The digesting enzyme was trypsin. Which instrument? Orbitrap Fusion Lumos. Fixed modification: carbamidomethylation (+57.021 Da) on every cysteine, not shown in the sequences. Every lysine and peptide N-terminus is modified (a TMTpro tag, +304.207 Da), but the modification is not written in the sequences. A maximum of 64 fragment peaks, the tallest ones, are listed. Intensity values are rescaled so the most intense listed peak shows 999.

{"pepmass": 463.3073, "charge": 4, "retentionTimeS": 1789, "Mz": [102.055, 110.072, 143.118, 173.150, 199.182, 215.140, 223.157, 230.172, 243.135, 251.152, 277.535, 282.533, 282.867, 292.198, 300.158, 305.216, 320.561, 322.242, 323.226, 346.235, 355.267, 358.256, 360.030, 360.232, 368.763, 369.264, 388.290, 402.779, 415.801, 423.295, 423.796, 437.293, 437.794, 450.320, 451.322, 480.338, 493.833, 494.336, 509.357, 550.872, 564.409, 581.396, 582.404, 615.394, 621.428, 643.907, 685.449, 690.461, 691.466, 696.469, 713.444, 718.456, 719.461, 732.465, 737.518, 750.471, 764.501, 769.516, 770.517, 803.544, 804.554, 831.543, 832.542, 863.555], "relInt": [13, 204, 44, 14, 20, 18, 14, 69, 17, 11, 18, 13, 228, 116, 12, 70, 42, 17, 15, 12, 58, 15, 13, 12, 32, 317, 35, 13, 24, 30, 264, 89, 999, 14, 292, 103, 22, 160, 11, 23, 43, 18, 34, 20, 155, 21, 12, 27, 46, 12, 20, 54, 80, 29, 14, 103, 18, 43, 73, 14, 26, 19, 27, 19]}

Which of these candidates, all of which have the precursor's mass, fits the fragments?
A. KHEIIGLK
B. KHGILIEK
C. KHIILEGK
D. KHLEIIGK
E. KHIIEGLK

KHIIEGLK (E). Looking at matched b and y ions, we get 9 for A, 5 for B, 9 for C, 9 for D and 13 for E.

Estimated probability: 0.99
Matched peaks: 451.322 = y1; 564.409 = y2; 621.428 = y3; 750.471 = y4; 863.555 = y5; 737.518 = b1; 369.264 = b1 2+; 437.794 = b2 2+; 292.198 = b2 3+; 494.336 = b3 2+; 550.872 = b4 2+; 615.394 = b5 2+; 643.907 = b6 2+; 732.465 = y4-H2O; 215.140 = IE-CO internal; 223.157 = HI-CO internal; 243.135 = IE internal; 251.152 = HI internal; 300.158 = IEG internal; 102.055 = imm(E); 110.072 = imm(H); 305.216 = intact tag